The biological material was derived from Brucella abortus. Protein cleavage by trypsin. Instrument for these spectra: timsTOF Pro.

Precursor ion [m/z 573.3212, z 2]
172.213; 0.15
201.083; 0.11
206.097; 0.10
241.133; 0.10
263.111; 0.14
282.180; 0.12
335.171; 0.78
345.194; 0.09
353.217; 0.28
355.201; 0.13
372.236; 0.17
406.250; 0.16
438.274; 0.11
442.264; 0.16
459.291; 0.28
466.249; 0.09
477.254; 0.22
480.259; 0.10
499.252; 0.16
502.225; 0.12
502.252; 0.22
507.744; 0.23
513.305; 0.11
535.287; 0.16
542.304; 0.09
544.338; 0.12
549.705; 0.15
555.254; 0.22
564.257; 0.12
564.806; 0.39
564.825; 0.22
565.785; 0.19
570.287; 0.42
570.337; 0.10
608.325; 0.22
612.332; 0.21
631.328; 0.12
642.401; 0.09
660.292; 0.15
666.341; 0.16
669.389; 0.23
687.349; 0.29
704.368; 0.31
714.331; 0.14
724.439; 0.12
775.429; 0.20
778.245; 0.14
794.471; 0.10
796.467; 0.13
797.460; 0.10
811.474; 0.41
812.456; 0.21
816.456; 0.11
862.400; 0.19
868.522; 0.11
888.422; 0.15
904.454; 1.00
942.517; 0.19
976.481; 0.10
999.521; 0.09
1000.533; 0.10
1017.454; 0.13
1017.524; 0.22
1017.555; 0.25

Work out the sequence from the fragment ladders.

The precursor at m/z 573.3212 with charge 2+ has a neutral mass of 1144.628 Da.

Reading from the C-terminal end, the y series starts at water plus a proton (19.018):
y(n) 335.171: +316.153 = an unread stretch
y(n) 477.254: +142.083 = a gap consistent with A + A
y(n) 704.368: +227.114 = a mass that would fit L/I + N, or Q + V
y(n) 904.454: +200.086 = a mass that would fit A + E
y(n) 1017.555: +113.101 = L/I
Spacing between the final y ion and MH+: 128.08 = K

b series, N-terminal end first, starting from the mass of a proton (1.007):
b(n) 442.264: +441.257 = an unread stretch
b(n) 669.389: +227.125 = a mass that would fit A + R, or L/I + N, or Q + V
b(n) 811.474: +142.085 = a gap consistent with A + A
b(n) 942.517: +131.043 = M
b(n) 999.521: +57.004 = G
Remaining mass between the last b ion and MH+ - H2O: 128.10 = K

Putting the steps together: KL[200.086 Da][227.125 Da][142.085 Da]MGK. This is not a full sequence. L is written for L/I.

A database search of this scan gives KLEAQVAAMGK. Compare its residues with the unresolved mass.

200.086: EA, 200.080 by calculation
227.125: QV, 227.127 by calculation
142.085: AA, 142.074 by calculation
The whole peptide comes to 1144.627 Da, against 1144.628 measured.

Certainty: firm, 99%
Assigned peaks: 335.171 = y3 | 353.217 = b3-H2O | 442.264 = b4 | 477.254 = y5 | 564.806 = parent-NH3 2+ | 669.389 = b6 | 687.349 = y7-NH3 | 704.368 = y7 | 811.474 = b8 | 904.454 = y9 | 942.517 = b9 | 999.521 = b10 | 1000.533 = y10-NH3 | 1017.555 = y10